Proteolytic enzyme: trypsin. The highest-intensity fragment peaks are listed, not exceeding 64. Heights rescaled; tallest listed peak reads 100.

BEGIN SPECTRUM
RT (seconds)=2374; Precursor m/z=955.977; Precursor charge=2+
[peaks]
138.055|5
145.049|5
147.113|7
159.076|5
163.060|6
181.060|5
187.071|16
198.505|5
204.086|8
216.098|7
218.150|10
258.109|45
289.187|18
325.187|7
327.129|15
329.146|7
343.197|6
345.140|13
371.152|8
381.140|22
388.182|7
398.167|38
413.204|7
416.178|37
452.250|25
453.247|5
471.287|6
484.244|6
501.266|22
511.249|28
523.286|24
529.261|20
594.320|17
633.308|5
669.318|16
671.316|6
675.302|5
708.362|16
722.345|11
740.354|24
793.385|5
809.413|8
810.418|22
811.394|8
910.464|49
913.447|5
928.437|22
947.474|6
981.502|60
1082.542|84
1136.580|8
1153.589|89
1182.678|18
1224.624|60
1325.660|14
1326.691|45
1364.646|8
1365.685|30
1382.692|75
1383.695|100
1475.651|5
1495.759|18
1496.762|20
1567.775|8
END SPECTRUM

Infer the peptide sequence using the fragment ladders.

The precursor at m/z 955.977, charge 2+, has a neutral mass of 1909.939 Da.

The y-ion series, read from the C-terminus, with a start of 19.018 (water plus a proton):
y1 147.113: +128.095 = K
y2 218.150: +71.037 = A
y3 289.187: +71.037 = A
y4 452.250: +163.063 = Y
y5 523.286: +71.036 = A
y6 594.320: +71.034 = A
y7 708.362: +114.042 = N
y8 809.413: +101.051 = T
y9 910.464: +101.051 = T
y10 981.502: +71.038 = A
y11 1082.542: +101.040 = T
y12 1153.589: +71.047 = A
y13 1224.624: +71.035 = A
y14 1325.660: +101.036 = T
y15 1382.692: +57.032 = G
y16 1495.759: +113.067 = L/I
Difference between MH+ and the last y ion: 415.19 = residues left unassigned

In the b series, reading runs from the N-terminus and begins at a proton (1.007):
b2 159.076: +158.069 = a gap consistent with A + S, or G + T
b3 216.098: +57.022 = G
b4 345.140: +129.042 = E
b5 416.178: +71.038 = A
b6 529.261: +113.083 = L/I

That gives [158.069 Da]GEALGTAATATTNAAYAAK; these steps do not settle the rest. Read L as L or I.

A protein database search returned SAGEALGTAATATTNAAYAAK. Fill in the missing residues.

- SA: calculated 158.069, observed 158.069
Its calculated mass is 1909.938 Da, and the precursor gives 1909.939.

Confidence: 99%
Peak labels: 147.11 is y1+, 218.15 is y2+, 289.19 is y3+, 452.25 is y4+, 523.29 is y5+, 594.32 is y6+, 708.36 is y7+, 809.41 is y8+, 910.46 is y9+, 981.50 is y10+, 1082.54 is y11+, 1153.59 is y12+, 1224.62 is y13+, 1325.66 is y14+, 1382.69 is y15+, 1495.76 is y16+, 159.08 is b2+, 216.10 is b3+, 345.14 is b4+, 416.18 is b5+, 529.26 is b6+, 327.13 is b4-H2O+, 398.17 is b5-H2O+, 511.25 is b6-H2O+, 669.32 is b8-H2O+, 740.35 is b9-H2O+, 811.39 is b10-H2O+, 388.18 is a5+, 501.27 is a6+, 947.47 is prec-NH3++, 187.07 is int GE, 258.11 is int AGE, 329.15 is int AGEA, 343.20 is int ALGT, 1383.70 is y15+ isotope, 1496.76 is y16+ isotope